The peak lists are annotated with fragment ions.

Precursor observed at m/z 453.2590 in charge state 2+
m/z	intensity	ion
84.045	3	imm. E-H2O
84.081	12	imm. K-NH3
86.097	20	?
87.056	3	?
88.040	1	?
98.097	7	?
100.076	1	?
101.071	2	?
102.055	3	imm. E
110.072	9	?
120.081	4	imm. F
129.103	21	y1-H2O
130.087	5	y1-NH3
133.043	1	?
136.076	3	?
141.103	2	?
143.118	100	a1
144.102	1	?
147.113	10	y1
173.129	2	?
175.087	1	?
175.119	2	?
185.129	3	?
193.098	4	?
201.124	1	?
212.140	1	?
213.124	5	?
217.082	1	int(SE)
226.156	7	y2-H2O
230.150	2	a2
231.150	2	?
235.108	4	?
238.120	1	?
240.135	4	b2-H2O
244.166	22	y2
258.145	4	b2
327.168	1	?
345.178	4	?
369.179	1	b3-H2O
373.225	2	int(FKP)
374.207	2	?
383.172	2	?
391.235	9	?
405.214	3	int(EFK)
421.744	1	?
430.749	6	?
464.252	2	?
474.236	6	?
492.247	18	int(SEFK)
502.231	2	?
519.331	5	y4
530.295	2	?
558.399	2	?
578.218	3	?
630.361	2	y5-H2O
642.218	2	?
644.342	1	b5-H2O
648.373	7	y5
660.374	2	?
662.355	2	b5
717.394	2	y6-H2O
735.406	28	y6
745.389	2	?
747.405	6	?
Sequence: (+42.01)-KSEFKPK
Estimated confidence: weak, 55%
Other candidates: (+42.01)-KESFKPK (very weak, 15%)
Two adjacent residues could be the other way round.
Observed mass: 904.503 Da

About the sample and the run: The sample analysed here came from Borreliella burgdorferi. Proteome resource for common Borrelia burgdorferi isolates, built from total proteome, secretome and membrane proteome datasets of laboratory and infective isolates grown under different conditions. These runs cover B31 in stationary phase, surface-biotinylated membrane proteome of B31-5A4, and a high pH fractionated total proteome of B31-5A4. Sample conditions: run type: fraction series; strain: B31-5A4; extract: total proteome, high pH reversed-phase fractionation; fraction: fraction 14.